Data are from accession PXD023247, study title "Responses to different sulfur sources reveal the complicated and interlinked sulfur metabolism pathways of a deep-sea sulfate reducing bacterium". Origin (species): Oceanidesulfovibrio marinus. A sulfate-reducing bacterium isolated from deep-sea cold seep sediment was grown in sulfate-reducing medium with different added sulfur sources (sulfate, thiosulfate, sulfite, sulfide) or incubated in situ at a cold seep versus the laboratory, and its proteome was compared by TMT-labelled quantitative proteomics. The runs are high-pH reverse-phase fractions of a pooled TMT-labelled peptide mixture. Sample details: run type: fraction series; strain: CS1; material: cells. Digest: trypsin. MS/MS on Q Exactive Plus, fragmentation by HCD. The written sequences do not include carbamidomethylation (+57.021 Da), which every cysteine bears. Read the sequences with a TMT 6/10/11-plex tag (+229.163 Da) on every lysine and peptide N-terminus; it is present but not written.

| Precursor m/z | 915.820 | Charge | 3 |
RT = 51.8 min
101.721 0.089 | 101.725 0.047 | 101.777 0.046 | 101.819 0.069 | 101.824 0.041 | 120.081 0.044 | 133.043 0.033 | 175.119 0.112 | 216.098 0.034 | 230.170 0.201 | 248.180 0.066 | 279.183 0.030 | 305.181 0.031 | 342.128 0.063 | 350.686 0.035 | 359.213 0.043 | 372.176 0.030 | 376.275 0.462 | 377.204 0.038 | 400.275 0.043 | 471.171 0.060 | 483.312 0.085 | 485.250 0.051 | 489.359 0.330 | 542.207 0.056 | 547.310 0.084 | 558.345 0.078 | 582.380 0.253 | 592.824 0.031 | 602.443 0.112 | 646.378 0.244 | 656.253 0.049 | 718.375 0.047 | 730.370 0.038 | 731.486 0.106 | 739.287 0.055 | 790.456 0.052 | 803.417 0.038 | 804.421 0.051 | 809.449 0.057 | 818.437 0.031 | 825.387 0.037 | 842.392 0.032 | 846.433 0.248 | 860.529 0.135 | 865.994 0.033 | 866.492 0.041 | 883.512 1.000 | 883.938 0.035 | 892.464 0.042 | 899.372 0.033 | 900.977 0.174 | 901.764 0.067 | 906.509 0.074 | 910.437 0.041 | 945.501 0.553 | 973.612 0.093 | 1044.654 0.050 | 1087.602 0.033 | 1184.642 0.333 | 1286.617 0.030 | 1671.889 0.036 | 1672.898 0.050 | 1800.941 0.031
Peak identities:
ion	m/z
y1	376.275
y2	489.359
y3	602.443
y4	731.486
y5	860.529
y6	973.612
y7	1044.654
y14	1800.941
y14++	900.977
b2	400.275
b4	558.345
b5	718.375
b6	846.433
b7	945.501
b10	1286.617
y14-NH3++	892.464
a6	818.437
internal-PN(+0.98)E	342.128
internal-LEE	372.176
internal-PN(+0.98)EE	471.171
internal-PN(+0.98)EEA	542.207
internal-PN(+0.98)EEAN	656.253
imm C(cam)	133.043
intact tag	230.170
Proposed sequence: AVGTCQVPN(+0.98)EEANTALEEILK [85%]; else AVGTCQVPNEEAN(+0.98)TALEEILK [10%]
Monoisotopic mass: 2744.4308 Da | Bonds covered: 13 of 20 | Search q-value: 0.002 | Protein: Exopolyphosphatase (DQK91_06970, A0A6P1ZKI2) | Protein positions: 279-299 | Taxon: Oceanidesulfovibrio marinus | Precursor neutral mass: 2744.438 Da | Order not shown by the fragments: A1-V2, G3-T4, P8-E10, E11-T14